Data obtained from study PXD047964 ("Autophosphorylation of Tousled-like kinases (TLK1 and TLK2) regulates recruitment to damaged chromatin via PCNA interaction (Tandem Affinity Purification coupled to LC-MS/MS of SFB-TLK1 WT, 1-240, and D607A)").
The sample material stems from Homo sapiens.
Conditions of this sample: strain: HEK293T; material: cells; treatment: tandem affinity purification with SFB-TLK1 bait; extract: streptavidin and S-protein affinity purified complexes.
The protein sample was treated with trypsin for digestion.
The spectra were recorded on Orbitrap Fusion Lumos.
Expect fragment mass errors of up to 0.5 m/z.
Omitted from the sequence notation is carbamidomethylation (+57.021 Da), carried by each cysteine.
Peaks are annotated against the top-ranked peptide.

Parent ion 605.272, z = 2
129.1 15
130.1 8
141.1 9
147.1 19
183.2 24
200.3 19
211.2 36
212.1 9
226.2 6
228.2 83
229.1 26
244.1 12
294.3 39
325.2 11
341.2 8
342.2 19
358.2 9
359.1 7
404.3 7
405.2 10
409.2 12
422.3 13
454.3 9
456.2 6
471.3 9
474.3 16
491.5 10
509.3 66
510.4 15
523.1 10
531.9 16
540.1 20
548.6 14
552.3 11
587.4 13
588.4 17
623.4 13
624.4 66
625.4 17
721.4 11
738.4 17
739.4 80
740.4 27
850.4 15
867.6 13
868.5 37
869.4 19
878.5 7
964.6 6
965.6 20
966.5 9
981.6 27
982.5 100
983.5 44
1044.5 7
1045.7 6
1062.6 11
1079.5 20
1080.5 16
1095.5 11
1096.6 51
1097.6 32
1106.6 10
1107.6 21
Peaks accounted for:
- 982.5: y8
- 228.2: b2
- 739.4: y6
- 509.3: y4
- 624.4: y5
- 1096.6: y9
- 983.5: y8 iso1
- 294.3: y2
- 868.5: y7
- 211.2: b2-NH3
- 1097.6: y9 iso1
- 740.4: y6 iso1
- 1079.5: y9-NH3
- 147.1: y1
- 342.2: b3
- 200.3: a2
- 869.4: y7 iso1
- 625.4: y5 iso1
- 1080.5: y9-NH3 iso1
- 129.1: y1-H2O
- 510.4: y4 iso1
- 850.4: y7-H2O
- 422.3: y3
- 721.4: y6-H2O
- 325.2: b3-NH3
- 405.2: y3-NH3
- 454.3: b4-NH3
- 471.3: b4
- 404.3: y3-H2O
- 964.6: y8-H2O
Peptide candidates:
1. INNEDN[Deamidated]SQFK	0.85
2. INNEDNSQ[Deamidated]FK	0.10
Monoisotopic mass: 1208.5309 Da
Bonds covered: 9 of 9
From protein: Serine/threonine-protein kinase tousled-like 1 (TLK1, Q9UKI8)
Protein's organism: Homo sapiens
Observed mass: 1208.529 Da
Order taken from the database: none